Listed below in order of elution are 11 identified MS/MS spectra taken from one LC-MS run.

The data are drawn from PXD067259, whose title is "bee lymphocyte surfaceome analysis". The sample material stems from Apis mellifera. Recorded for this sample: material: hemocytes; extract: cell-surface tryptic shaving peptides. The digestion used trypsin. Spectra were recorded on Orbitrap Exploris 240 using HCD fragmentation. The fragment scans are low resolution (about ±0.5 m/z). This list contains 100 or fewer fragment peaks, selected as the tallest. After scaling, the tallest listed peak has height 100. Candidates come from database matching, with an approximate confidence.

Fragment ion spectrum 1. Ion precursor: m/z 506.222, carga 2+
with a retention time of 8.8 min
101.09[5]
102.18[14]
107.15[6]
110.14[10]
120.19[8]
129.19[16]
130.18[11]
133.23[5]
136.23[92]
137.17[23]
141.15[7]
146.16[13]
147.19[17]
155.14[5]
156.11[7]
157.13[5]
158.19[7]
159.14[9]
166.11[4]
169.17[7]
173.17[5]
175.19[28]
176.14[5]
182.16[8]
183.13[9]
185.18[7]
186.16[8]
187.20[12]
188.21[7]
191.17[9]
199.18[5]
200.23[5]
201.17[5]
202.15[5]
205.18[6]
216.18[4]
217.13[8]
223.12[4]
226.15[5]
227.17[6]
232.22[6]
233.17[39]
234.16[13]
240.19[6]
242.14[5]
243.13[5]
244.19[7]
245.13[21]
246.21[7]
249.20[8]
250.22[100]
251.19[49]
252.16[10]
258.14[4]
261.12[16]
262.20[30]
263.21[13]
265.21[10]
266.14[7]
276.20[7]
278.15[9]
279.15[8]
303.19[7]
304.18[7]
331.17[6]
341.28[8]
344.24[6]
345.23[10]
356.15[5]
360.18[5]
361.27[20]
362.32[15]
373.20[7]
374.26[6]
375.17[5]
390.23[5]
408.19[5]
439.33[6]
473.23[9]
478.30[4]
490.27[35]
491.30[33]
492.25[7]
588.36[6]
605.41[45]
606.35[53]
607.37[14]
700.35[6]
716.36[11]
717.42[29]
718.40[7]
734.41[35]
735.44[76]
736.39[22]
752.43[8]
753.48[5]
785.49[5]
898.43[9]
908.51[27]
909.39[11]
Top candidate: NYEDEVSR 99%
Modified residues: none | Formula: C41H62N12O18 | Calculated mass: 1010.4305 Da | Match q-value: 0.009 | Protein's organism: Apis mellifera | Residues the ladder does not order: N1-Y2
Ions assigned: 175.19 -> y1 | 262.20 -> y2 | 361.27 -> y3 | 490.27 -> y4 | 605.41 -> y5 | 734.41 -> y6 | 278.15 -> b2 | 158.19 -> y1-NH3 | 244.19 -> y2-H2O | 245.13 -> y2-NH3 | 344.24 -> y3-NH3 | 588.36 -> y5-NH3 | 716.36 -> y6-H2O | 261.12 -> b2-NH3 | 390.23 -> b3-NH3 | 250.22 -> a2 | 136.23 -> imm(Y)

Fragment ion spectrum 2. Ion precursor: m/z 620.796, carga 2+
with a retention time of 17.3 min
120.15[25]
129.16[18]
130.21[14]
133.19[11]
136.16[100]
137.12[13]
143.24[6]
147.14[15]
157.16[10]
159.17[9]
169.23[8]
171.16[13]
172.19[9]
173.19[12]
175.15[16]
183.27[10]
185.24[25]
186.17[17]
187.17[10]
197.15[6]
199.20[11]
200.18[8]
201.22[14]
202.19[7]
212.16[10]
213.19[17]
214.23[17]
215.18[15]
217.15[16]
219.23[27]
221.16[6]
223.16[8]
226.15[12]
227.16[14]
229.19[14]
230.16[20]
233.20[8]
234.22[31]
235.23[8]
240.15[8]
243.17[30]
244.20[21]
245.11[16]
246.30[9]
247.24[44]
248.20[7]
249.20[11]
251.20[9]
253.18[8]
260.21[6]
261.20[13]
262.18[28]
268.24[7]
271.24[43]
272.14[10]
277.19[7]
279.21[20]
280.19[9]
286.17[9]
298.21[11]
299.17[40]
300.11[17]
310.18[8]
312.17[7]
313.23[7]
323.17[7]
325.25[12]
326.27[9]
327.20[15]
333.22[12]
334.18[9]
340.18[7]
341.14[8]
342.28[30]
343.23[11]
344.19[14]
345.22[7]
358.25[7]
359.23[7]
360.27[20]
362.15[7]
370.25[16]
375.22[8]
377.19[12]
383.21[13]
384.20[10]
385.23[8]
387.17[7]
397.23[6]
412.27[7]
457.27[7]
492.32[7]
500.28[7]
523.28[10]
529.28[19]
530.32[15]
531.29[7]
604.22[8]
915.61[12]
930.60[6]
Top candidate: YYGVNDPVADK 98%
Modified residues: none | Formula: C56H81N13O19 | Calculated mass: 1239.5772 Da | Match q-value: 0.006 | Protein's organism: Apis mellifera | Residues the ladder does not order: G3-D6, P7-V8
Ions assigned: 147.14 -> y1 | 262.18 -> y2 | 333.22 -> y3 | 529.28 -> y5 | 327.20 -> b2 | 129.16 -> y1-H2O | 299.17 -> a2

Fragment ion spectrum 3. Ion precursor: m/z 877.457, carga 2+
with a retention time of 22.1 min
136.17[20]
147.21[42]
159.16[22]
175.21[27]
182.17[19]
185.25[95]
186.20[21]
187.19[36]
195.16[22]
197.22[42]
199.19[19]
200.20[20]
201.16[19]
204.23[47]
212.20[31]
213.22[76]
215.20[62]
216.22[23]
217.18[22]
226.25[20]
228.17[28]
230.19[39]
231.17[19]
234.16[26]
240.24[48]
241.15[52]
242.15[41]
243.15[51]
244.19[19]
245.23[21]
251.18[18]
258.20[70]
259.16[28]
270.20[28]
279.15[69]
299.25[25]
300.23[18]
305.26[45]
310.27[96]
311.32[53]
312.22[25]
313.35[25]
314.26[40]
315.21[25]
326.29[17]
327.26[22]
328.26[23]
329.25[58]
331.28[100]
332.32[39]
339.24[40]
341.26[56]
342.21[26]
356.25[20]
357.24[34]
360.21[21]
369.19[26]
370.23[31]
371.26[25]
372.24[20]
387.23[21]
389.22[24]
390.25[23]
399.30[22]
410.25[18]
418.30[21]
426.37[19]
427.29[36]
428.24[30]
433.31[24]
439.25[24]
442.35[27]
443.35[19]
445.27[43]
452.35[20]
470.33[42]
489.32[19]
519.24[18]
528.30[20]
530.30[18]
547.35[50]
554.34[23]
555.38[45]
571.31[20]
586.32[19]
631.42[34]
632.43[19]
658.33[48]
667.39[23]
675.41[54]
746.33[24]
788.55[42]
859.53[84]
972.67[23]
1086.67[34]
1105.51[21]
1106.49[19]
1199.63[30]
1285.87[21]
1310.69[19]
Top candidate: LTIVQNDDNSVHITGK 90%
Modified residues: none | Formula: C74H124N22O27 | Calculated mass: 1752.9006 Da | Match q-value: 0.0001 | Residues the ladder does not order: L1-T2, Q5-H12
Ions assigned: 147.21 -> y1 | 204.23 -> y2 | 305.26 -> y3 | 418.30 -> y4 | 215.20 -> b2 | 328.26 -> b3 | 427.29 -> b4 | 1310.69 -> y12-NH3 | 197.22 -> b2-H2O | 310.27 -> b3-H2O | 187.19 -> a2 | 399.30 -> a4 | 555.38 -> y5 or b5 | 1199.63 -> y11 or b11

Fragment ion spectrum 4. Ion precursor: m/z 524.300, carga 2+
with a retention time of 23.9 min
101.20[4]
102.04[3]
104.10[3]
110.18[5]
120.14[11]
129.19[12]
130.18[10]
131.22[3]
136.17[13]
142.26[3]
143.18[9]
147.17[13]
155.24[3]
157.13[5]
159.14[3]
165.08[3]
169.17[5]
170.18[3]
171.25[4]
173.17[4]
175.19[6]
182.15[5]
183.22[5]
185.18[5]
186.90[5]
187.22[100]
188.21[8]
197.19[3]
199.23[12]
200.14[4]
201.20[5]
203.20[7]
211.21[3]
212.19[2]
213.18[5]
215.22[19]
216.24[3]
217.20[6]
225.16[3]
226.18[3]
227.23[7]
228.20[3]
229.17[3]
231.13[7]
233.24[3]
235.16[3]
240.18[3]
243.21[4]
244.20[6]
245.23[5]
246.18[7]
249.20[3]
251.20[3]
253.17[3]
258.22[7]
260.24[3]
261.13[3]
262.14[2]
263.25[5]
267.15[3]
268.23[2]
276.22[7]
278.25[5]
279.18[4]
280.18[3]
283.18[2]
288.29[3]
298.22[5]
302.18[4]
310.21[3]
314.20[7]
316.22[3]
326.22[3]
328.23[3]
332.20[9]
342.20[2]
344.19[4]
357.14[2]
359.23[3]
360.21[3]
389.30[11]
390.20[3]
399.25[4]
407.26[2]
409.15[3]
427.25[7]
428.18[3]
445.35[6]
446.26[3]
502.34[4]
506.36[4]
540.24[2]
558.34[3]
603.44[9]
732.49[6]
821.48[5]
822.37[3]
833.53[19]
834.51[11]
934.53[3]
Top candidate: TLTETLLEK 99%
Modified residues: none | Formula: C46H82N10O17 | Calculated mass: 1046.5859 Da | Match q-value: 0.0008 | Protein's organism: Apis mellifera | Residues the ladder does not order: T1-L2
Ions assigned: 147.17 -> y1 | 276.22 -> y2 | 389.30 -> y3 | 502.34 -> y4 | 603.44 -> y5 | 732.49 -> y6 | 833.53 -> y7 | 215.22 -> b2 | 316.22 -> b3 | 445.35 -> b4 | 129.19 -> y1-H2O | 258.22 -> y2-H2O | 197.19 -> b2-H2O | 298.22 -> b3-H2O | 427.25 -> b4-H2O | 187.22 -> a2 | 288.29 -> a3 | 390.20 -> y3 M+1 | 428.18 -> b4-H2O M+1 | 834.51 -> y7 M+1

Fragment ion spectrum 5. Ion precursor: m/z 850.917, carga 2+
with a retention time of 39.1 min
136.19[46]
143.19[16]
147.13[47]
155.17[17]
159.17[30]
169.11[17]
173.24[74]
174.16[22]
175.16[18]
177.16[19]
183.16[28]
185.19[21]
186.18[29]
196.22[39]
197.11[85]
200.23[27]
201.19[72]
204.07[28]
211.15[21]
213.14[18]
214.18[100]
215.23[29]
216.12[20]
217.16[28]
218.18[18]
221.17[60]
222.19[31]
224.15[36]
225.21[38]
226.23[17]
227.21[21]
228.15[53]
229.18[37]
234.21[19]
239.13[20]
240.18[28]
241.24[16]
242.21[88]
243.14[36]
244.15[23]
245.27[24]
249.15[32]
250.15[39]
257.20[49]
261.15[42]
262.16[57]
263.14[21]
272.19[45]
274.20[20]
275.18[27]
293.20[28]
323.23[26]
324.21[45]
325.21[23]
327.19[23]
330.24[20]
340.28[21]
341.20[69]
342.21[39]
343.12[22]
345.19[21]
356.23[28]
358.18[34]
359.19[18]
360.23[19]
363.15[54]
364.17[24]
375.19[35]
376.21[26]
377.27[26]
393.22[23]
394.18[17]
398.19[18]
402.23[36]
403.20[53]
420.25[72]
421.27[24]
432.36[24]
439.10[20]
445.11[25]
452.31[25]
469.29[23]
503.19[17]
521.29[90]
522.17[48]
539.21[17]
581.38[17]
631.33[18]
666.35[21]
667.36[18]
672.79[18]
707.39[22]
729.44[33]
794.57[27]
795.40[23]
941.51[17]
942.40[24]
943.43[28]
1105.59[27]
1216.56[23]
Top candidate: QLVQQYFSWTGTDK 99%
Modified residues: none | Formula: C78H113N19O24 | Calculated mass: 1699.8206 Da | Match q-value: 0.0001 | Protein's organism: Apis mellifera | Residues the ladder does not order: Q1-L2, Q5-Y6, F7-S8
Ions assigned: 147.13 -> y1 | 262.16 -> y2 | 363.15 -> y3 | 420.25 -> y4 | 521.29 -> y5 | 707.39 -> y6 | 941.51 -> y8 | 242.21 -> b2 | 341.20 -> b3 | 469.29 -> b4 | 345.19 -> y3-H2O | 224.15 -> b2-H2O | 323.23 -> b3-H2O | 324.21 -> b3-NH3 | 452.31 -> b4-NH3 | 214.18 -> a2 | 136.19 -> imm(Y) | 159.17 -> imm(W) | 421.27 -> y4 M+1

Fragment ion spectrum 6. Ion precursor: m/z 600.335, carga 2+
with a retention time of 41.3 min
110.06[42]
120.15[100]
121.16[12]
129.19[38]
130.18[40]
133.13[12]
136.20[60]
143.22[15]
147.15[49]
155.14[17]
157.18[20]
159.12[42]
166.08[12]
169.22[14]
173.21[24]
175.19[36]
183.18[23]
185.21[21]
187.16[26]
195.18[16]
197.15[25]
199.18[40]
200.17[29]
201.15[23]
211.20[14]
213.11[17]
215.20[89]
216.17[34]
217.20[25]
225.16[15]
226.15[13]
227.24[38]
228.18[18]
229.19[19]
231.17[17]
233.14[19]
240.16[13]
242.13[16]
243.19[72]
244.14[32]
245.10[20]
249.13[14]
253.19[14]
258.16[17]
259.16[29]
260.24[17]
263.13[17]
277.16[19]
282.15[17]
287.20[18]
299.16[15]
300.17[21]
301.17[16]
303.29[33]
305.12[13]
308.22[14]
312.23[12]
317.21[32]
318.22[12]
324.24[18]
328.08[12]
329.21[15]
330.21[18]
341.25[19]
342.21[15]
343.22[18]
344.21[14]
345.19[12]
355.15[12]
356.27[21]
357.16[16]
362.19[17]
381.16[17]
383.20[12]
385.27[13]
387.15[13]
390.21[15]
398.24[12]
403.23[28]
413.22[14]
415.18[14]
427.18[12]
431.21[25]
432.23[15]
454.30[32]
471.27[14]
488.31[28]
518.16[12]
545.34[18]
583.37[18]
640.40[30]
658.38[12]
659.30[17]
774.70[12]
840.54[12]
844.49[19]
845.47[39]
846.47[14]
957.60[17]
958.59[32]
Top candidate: LEIADLIEQR 90%
Modified residues: none | Formula: C52H90N14O18 | Calculated mass: 1198.6558 Da | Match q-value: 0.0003 | Protein's organism: Apis mellifera | Residues the ladder does not order: L1-E2, I7-E8
Ions assigned: 175.19 -> y1 | 303.29 -> y2 | 545.34 -> y4 | 658.38 -> y5 | 844.49 -> y7 | 957.60 -> y8 | 243.19 -> b2 | 356.27 -> b3 | 427.18 -> b4 | 157.18 -> y1-H2O | 225.16 -> b2-H2O | 215.20 -> a2

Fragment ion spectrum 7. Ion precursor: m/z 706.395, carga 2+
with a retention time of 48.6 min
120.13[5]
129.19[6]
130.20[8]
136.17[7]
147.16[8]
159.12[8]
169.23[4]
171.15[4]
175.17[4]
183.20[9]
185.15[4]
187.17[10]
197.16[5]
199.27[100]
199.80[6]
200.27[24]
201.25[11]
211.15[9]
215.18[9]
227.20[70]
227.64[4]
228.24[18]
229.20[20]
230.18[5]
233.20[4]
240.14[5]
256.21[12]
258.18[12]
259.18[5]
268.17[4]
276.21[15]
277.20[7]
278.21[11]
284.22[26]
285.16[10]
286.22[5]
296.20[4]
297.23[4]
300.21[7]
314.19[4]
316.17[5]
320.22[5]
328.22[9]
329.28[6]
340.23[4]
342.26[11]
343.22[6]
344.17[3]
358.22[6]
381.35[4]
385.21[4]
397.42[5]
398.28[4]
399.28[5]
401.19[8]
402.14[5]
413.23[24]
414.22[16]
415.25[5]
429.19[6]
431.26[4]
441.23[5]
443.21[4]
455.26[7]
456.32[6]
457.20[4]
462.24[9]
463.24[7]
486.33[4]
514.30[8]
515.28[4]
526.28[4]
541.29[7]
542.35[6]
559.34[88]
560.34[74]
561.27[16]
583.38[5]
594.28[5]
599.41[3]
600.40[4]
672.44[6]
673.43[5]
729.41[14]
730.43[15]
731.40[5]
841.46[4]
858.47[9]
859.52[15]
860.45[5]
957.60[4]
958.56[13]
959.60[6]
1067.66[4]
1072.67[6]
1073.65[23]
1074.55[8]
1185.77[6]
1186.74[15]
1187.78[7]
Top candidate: ILIDVEGLPWEK 99%
Modified residues: none | Formula: C67H106N14O19 | Calculated mass: 1410.7759 Da | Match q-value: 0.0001 | Protein's organism: Apis mellifera | Residues the ladder does not order: none
Ions assigned: 147.16 -> y1 | 276.21 -> y2 | 462.24 -> y3 | 559.34 -> y4 | 672.44 -> y5 | 729.41 -> y6 | 858.47 -> y7 | 957.60 -> y8 | 1072.67 -> y9 | 1185.77 -> y10 | 227.20 -> b2 | 340.23 -> b3 | 455.26 -> b4 | 129.19 -> y1-H2O | 130.20 -> y1-NH3 | 258.18 -> y2-H2O | 541.29 -> y4-H2O | 841.46 -> y7-NH3 | 199.27 -> a2 | 159.12 -> imm(W)

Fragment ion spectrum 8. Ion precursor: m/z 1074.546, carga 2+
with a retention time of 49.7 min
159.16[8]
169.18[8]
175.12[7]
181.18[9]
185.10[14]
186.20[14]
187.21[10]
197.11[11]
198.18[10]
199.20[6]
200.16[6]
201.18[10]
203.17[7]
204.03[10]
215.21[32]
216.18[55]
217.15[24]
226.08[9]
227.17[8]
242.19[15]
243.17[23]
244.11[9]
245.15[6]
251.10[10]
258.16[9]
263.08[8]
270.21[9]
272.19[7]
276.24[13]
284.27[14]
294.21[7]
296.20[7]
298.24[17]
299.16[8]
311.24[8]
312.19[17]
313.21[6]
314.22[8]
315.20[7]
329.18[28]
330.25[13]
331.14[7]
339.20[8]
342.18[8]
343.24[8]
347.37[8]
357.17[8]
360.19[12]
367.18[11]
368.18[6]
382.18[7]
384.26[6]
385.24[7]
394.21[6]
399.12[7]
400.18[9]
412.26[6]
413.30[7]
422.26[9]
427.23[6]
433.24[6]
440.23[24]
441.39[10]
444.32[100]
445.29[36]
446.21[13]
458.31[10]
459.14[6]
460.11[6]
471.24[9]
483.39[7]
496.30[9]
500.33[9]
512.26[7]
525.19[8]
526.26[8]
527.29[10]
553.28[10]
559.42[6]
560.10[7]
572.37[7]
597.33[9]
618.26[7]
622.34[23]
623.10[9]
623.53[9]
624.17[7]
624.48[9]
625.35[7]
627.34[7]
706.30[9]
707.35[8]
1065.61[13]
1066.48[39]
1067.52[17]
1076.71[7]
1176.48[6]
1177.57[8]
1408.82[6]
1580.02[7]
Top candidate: EISQIAVTLQPFDFDPAEK 99%
Modified residues: none | Formula: C98H150N22O32 | Calculated mass: 2147.0787 Da | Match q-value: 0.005 | Protein's organism: Apis mellifera | Residues the ladder does not order: E1-I2, S3-Q4, I5-L9, Q10-D13, E18-K19
Ions assigned: 276.24 -> y2 | 347.37 -> y3 | 444.32 -> y4 | 559.42 -> y5 | 706.30 -> y6 | 597.33 -> y10 2+ | 243.17 -> b2 | 458.31 -> b4 | 258.16 -> y2-H2O | 329.18 -> y3-H2O | 427.23 -> y4-NH3 | 312.19 -> b3-H2O | 440.23 -> b4-H2O | 553.28 -> b5-H2O | 624.48 -> b6-H2O | 215.21 -> a2 | 1066.48 -> parent-NH3 2+ | 445.29 -> y4 M+1

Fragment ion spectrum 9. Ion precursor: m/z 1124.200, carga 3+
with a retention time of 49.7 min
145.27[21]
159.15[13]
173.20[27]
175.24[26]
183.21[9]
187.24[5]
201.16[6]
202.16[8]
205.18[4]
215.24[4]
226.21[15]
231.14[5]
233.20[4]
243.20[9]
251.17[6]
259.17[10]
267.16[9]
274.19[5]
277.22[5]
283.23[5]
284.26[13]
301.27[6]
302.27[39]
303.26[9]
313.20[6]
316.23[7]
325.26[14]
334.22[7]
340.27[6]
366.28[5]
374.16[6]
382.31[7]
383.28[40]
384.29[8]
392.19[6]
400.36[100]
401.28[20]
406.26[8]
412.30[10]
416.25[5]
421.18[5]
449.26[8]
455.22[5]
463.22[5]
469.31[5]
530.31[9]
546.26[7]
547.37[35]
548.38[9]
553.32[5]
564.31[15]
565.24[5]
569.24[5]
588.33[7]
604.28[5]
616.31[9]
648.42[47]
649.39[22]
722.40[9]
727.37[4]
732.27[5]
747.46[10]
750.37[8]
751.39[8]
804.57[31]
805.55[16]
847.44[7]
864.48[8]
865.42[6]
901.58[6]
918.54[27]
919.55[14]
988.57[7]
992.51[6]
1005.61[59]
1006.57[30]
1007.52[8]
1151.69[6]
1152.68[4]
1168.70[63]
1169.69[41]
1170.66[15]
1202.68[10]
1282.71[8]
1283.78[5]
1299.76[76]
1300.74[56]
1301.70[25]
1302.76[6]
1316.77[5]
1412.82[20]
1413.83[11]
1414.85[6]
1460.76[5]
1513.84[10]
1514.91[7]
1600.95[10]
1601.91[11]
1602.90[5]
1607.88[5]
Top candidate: TAEFDWNKPINSGFYSTIMYSNGVTFPQR 99%
Modified residues: none | Formula: C154H220N38O46S | Calculated mass: 3369.5765 Da | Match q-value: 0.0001 | Protein's organism: Apis mellifera | Residues the ladder does not order: T1-A2, P9-I10, S12-G13
Ions assigned: 175.24 -> y1 | 303.26 -> y2 | 400.36 -> y3 | 547.37 -> y4 | 648.42 -> y5 | 747.46 -> y6 | 804.57 -> y7 | 918.54 -> y8 | 1005.61 -> y9 | 1168.70 -> y10 | 1299.76 -> y11 | 1412.82 -> y12 | 1513.84 -> y13 | 1600.95 -> y14 | 173.20 -> b2 | 302.27 -> b3 | 449.26 -> b4 | 564.31 -> b5 | 750.37 -> b6 | 864.48 -> b7 | 992.51 -> b8 | 1202.68 -> b10 | 1316.77 -> b11 | 1460.76 -> b13 | 1607.88 -> b14 | 382.31 -> y3-H2O | 383.28 -> y3-NH3 | 530.31 -> y4-NH3 | 901.58 -> y8-NH3 | 988.57 -> y9-NH3 | 1151.69 -> y10-NH3 | 1282.71 -> y11-NH3 | 284.26 -> b3-H2O | 546.26 -> b5-H2O | 847.44 -> b7-NH3 | 145.27 -> a2 | 722.40 -> a6 | 159.15 -> imm(W) | 384.29 -> y3-NH3 M+1 | 401.28 -> y3 M+1 | 548.38 -> y4 M+1 | 565.24 -> b5 M+1 | 649.39 -> y5 M+1 | 805.55 -> y7 M+1 | 865.42 -> b7 M+1 | 919.55 -> y8 M+1 | 1006.57 -> y9 M+1 | 1152.68 -> y10-NH3 M+1 | 1169.69 -> y10 M+1 | 1283.78 -> y11-NH3 M+1 | 1300.74 -> y11 M+1 | 1413.83 -> y12 M+1 | 1514.91 -> y13 M+1 | 1601.91 -> y14 M+1

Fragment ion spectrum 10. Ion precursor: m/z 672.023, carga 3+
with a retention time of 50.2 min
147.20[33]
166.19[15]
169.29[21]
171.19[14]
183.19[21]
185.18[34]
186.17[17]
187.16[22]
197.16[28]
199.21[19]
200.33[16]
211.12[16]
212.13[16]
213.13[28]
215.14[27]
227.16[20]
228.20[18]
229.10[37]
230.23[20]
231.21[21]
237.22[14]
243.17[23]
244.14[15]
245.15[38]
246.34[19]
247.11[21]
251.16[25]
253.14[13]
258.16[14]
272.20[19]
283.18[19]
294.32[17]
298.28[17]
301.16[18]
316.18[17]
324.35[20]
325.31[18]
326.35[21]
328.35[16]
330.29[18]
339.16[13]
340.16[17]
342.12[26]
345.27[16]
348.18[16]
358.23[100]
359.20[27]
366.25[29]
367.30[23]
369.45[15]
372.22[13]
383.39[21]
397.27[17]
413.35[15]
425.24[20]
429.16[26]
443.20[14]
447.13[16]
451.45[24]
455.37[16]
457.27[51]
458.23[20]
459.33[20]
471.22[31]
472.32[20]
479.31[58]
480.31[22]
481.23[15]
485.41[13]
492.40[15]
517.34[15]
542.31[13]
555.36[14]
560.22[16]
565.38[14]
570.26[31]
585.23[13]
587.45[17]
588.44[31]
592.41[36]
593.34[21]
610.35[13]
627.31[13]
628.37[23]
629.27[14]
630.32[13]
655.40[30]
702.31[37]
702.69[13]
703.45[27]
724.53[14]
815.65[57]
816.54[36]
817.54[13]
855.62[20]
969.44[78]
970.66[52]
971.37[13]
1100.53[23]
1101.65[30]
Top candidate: LLDHIFDDMVIDELVVK 99%
Modified residues: none | Formula: C92H148N20O28S | Calculated mass: 2013.0493 Da | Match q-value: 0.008 | Protein's organism: Apis mellifera | Residues the ladder does not order: F6-D8, E13-L14
Ions assigned: 147.20 -> y1 | 345.27 -> y3 | 587.45 -> y5 | 702.31 -> y6 | 815.65 -> y7 | 227.16 -> b2 | 342.12 -> b3 | 479.31 -> b4 | 592.41 -> b5 | 969.44 -> b8 | 485.41 -> b8 2+ | 1100.53 -> b9 | 199.21 -> a2 | 480.31 -> b4 M+1 | 816.54 -> y7 M+1

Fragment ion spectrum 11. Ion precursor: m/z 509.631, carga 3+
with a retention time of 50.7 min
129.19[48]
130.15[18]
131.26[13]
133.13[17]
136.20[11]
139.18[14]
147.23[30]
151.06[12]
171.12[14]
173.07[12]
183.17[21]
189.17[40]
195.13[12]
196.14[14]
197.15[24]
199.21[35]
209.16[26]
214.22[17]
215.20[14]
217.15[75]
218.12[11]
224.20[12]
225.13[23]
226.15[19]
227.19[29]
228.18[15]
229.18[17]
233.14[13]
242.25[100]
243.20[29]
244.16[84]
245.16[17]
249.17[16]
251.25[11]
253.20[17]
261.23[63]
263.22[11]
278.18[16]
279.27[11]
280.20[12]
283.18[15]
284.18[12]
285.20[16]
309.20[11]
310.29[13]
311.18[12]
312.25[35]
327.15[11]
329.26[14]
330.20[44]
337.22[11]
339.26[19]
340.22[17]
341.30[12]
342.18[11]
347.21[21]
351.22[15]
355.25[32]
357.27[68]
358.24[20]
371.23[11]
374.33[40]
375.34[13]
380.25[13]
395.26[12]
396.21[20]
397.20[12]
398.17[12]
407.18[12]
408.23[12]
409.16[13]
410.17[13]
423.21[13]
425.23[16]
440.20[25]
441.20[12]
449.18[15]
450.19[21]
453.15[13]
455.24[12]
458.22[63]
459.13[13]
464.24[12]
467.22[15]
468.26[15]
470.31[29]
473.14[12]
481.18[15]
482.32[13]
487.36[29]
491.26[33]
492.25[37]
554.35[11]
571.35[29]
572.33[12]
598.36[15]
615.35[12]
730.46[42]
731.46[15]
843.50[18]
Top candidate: SEIQILIDQLLNK 99%
Modified residues: none | Formula: C68H119N17O22 | Calculated mass: 1525.8716 Da | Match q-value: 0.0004 | Protein's organism: Apis mellifera | Residues the ladder does not order: S1-E2
Ions assigned: 147.23 -> y1 | 261.23 -> y2 | 374.33 -> y3 | 487.36 -> y4 | 615.35 -> y5 | 730.46 -> y6 | 843.50 -> y7 | 217.15 -> b2 | 330.20 -> b3 | 458.22 -> b4 | 571.35 -> b5 | 129.19 -> y1-H2O | 598.36 -> y5-NH3 | 554.35 -> b5-NH3 | 189.17 -> a2 | 244.16 -> y2-NH3 or y4 2+ | 375.34 -> y3 M+1 | 459.13 -> b4 M+1 | 572.33 -> b5 M+1 | 731.46 -> y6 M+1